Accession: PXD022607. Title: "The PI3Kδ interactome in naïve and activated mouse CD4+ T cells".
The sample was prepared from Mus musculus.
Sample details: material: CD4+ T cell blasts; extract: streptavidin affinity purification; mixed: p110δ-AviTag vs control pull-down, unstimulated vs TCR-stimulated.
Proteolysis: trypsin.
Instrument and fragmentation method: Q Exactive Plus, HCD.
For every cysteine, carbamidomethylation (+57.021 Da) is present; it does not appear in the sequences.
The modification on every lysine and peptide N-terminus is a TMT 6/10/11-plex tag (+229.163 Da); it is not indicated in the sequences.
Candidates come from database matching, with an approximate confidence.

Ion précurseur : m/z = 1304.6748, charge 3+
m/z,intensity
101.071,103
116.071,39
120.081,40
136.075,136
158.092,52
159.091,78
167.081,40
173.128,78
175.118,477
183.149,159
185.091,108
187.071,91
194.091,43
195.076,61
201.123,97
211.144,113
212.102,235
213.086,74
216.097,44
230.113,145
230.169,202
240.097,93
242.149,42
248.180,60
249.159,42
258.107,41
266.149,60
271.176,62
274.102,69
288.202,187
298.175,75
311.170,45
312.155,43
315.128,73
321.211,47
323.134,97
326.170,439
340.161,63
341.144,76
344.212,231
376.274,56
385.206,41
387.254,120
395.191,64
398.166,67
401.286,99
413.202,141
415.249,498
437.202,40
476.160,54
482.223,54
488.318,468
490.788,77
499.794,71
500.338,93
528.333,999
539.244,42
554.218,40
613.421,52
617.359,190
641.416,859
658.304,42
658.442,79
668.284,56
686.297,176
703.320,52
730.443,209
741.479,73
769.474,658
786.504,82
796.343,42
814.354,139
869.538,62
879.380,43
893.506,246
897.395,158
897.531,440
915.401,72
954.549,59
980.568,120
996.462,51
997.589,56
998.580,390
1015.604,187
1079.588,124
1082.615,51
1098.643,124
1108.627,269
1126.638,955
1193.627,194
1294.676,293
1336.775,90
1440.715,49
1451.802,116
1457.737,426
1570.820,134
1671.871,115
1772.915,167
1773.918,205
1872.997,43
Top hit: NALLQQTQPLDSSGEQTVTTLYTNWYLESLLR (confidence 0.99)
Elemental formula: C171[13C]4H276N43[15N]O57 | Calculated monoisotopic mass: 3911.0156 Da | Share of listed intensity explained: 80% | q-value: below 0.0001 | Protein: Nck-associated protein 1-like (Nckap1l, Q8K1X4) | Residues: 768-799 | Organism: Mus musculus | Measured neutral mass: 3911.003 Da | Order not fixed by the main ion series: P9-L10, S12-V18
Ion assignments: 101.071 [imm. Q]; 136.075 [imm. Y]; 158.092 [y(1)-NH3]; 159.091 [imm. W]; 173.128 [internal TV-CO]; 175.118 [y(1)]; 183.149 [internal PL-CO]; 187.071 [internal GE]; 201.123 [internal TV]; 211.144 [internal PL]; 212.102 [internal QT-H2O]; 216.097 [internal TN]; 230.113 [internal QT]; 230.169 [tag ion]; 240.097 [internal EQ-H2O]; 242.149 [internal LQ]; 258.107 [internal EQ]; 271.176 [y(2)-NH3]; 274.102 [internal SGE]; 288.202 [y(2)]; 315.128 [internal GEQ]; 326.170 [internal PLD]; 344.212 [b(1)]; 387.254 [a(2)]; 401.286 [y(3)]; 413.202 [internal PLDS]; 415.249 [b(2)]; 488.318 [y(4)]; 500.338 [a(3)]; 528.333 [b(3)]; 613.421 [a(4)]; 617.359 [y(5)]; 641.416 [b(4)]; 730.443 [y(6)]; 741.479 [a(5)]; 769.474 [b(5)]; 869.538 [a(6)]; 893.506 [y(7)]; 897.531 [b(6)]; 980.568 [b(7)-H2O]; 998.580 [b(7)]; 1079.588 [y(8)]; 1098.643 [a(8)]; 1108.627 [b(8)-H2O]; 1126.638 [b(8)]; 1193.627 [y(9)]; 1294.676 [y(10)]; 1336.775 [b(10)]; 1440.715 [y(11)-NH3]; 1451.802 [b(11)]; 1457.737 [y(11)]; 1570.820 [y(12)]; 1671.871 [y(13)]; 1772.915 [y(14)]; 1773.918 [y(14) isotope]